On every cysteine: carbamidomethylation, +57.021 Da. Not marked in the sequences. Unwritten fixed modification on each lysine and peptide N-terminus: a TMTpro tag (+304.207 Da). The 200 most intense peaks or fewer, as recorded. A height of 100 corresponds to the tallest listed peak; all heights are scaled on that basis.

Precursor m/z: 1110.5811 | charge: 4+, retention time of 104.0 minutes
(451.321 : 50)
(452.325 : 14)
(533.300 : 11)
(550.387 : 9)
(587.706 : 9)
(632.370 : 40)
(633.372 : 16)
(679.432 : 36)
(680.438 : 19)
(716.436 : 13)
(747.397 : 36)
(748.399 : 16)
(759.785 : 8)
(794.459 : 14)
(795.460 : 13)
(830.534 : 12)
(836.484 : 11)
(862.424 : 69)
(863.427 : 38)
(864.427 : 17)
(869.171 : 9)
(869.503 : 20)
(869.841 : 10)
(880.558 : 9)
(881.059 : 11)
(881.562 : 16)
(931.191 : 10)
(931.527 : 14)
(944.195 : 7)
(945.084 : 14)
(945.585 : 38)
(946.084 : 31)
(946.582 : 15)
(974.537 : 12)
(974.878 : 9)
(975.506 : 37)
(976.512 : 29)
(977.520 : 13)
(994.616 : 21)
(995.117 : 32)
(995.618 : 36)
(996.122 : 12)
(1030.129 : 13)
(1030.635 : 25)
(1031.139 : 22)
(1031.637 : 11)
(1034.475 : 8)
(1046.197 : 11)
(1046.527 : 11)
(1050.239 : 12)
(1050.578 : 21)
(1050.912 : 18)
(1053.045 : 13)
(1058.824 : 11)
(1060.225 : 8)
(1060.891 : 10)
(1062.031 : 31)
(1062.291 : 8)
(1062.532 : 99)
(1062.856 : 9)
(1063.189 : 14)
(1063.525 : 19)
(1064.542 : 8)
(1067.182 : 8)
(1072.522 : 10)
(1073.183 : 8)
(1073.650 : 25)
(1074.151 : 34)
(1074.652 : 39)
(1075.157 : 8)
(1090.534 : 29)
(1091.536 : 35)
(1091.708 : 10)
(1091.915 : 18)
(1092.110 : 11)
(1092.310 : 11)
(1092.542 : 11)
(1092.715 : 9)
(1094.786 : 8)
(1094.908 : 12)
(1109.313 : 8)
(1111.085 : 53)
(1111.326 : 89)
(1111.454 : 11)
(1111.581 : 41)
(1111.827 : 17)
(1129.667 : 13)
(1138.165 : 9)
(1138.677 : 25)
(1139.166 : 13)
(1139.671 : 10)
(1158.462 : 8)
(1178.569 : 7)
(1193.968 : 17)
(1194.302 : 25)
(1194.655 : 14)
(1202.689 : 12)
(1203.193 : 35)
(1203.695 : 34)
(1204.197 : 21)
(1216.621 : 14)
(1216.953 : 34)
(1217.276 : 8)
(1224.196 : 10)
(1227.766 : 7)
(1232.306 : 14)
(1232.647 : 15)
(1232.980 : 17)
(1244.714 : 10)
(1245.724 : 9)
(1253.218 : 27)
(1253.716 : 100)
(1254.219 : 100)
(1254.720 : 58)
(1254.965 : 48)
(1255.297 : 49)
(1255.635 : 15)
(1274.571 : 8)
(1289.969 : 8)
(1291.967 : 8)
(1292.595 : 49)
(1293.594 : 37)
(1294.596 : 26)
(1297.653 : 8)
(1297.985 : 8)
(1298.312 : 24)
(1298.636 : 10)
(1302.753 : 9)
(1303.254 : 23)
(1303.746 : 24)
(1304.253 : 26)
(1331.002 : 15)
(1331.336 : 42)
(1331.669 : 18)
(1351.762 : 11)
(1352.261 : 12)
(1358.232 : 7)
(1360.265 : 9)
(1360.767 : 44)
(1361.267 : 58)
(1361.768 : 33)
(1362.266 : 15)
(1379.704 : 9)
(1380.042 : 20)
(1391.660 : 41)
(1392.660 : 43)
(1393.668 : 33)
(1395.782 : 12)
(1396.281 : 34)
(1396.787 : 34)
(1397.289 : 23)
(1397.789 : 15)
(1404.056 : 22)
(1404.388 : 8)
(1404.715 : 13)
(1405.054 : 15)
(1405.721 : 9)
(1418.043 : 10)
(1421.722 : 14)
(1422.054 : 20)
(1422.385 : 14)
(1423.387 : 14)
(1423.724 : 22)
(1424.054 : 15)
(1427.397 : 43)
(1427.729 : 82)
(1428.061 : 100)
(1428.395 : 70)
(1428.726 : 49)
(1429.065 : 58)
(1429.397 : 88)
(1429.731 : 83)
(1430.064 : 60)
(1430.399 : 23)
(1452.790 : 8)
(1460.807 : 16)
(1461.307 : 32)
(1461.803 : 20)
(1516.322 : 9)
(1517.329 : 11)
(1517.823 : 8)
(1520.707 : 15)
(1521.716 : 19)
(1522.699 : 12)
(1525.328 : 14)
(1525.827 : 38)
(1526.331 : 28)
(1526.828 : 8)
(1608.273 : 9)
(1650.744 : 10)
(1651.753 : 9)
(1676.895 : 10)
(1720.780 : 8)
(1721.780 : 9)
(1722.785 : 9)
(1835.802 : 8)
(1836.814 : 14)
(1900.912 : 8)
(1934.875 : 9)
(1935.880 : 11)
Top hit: NNVDDLDSDVEEADVTEESAVETKKDEVK
Match probability: 99%
Modified residues: only the fixed ones
Formula: C163[13C]28H312N38[15N]8O72
Calculated monoisotopic mass: 4438.2869 Da
Explained intensity: 33%
Backbone bonds with an ion: 24 of 28
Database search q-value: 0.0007
From protein: Early transcribed membrane protein 5 (PF3D7_0532100, A0A5K1K7X4)
Precursor neutral mass: 4438.295 Da
Stretches of unproven order: N1-N2, S8-D9, T23-K25
Interpreted peaks:
451.32: y1
452.33: y1 iso1
533.30: b2
550.39: y2
632.37: b3
633.37: b3 iso1
679.43: y3
680.44: y3 iso1
747.40: b4
748.40: b4 iso1
794.46: y4
795.46: y4 iso1
862.42: b5
863.43: b5 iso1
864.43: b5 iso2
880.56: y7++
881.06: y7++ iso1
881.56: y7++ iso2
945.08: y8++
975.51: b6
976.51: b6 iso1
977.52: b6 iso2
994.62: y9++
995.12: y9++ iso1
995.62: y9++ iso2
996.12: y9++ iso3
1030.13: y10++
1030.64: y10++ iso1
1031.14: y10++ iso2
1031.64: y10++ iso3
1072.52: b7-H2O
1073.65: y11++
1074.15: y11++ iso1
1074.65: y11++ iso2
1075.16: y11++ iso3
1090.53: b7
1091.54: b7 iso1
1129.67: y12-NH3++
1138.17: y12++
1202.69: y13++
1244.71: y14-NH3++
1253.22: y14++
1292.60: b9
1293.59: b9 iso1
1294.60: b9 iso2
1302.75: y15++
1303.25: y15++ iso1
1303.75: y15++ iso2
1304.25: y15++ iso3
1351.76: y16-NH3++
1352.26: y16-NH3++ iso1
1360.27: y16++
1391.66: b10
1392.66: b10 iso1
1393.67: b10 iso2
1395.78: y17++
1396.28: y17++ iso1
1396.79: y17++ iso2
1397.29: y17++ iso3
1516.32: y19-NH3++
1520.71: b11
1521.72: b11 iso1
1720.78: b13
1721.78: b13 iso1
1722.79: b13 iso2
1835.80: b14
1836.81: b14 iso1
1934.88: b15
1935.88: b15 iso1

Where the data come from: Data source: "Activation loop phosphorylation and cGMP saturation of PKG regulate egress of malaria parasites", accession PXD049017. Sampled organism(s): Plasmodium falciparum 3D7. Conditions of this sample: strain: 3D7; material: schizonts; treatment: compound 2 for 2 h then washout for 15 min; extract: phosphopeptides (SMOAC TiO2 and Fe-NTA), high pH reversed-phase fraction; tmt mix: PKG-GFP control, pkg T695A and pkg T695E lines (rapamycin treated), 3 biological x 2 technical replicates; fraction: 4. Digestion was done with trypsin. For these measurements the instrument was Orbitrap Eclipse and fragmentation was done by CID.